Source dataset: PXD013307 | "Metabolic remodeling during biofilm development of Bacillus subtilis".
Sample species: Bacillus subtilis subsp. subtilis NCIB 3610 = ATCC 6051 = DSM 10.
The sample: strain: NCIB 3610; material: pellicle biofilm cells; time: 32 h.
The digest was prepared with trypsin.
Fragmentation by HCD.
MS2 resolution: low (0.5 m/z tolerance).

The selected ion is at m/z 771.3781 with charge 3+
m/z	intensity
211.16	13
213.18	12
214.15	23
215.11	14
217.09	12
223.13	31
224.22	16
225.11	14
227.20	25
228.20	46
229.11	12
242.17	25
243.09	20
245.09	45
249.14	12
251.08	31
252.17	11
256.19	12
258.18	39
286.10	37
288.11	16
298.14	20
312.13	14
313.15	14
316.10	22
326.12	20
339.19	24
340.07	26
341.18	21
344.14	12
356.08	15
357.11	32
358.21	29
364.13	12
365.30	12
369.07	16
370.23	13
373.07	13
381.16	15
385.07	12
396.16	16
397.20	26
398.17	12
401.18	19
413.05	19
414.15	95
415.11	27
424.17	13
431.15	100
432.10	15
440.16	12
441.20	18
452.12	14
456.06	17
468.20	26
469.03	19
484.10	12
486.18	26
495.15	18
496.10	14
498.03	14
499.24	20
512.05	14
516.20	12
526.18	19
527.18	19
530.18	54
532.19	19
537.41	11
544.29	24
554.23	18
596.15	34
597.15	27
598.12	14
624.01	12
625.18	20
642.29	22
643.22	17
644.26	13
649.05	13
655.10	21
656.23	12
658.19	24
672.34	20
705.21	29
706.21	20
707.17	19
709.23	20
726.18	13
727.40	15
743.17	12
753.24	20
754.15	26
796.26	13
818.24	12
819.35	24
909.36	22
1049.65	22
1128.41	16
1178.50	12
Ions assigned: y3 381.16; y4 495.15; y5 596.15; y6 709.23; b2 227.20; b3 356.08; b5 554.23; b9 or b17++ 909.36
Putative peptide: LIEPTAGNIYIDGDMITNM[+15.9949]SK
Conf.: probable
Also possible: none
Mods: oxidation on M19
Formula: C99H162N24O35S2
Calculated mass: 2311.1076 Da
Share of listed intensity explained: 8%
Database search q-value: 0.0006
Protein match: Glycine betaine transport ATP-binding protein OpuAA (opuAA, P46920)
Location: 82-102
Taxon: Bacillus subtilis
Measured neutral mass: 2311.112 Da
Order taken from the database: P4-T5, A6-M15, M19-K21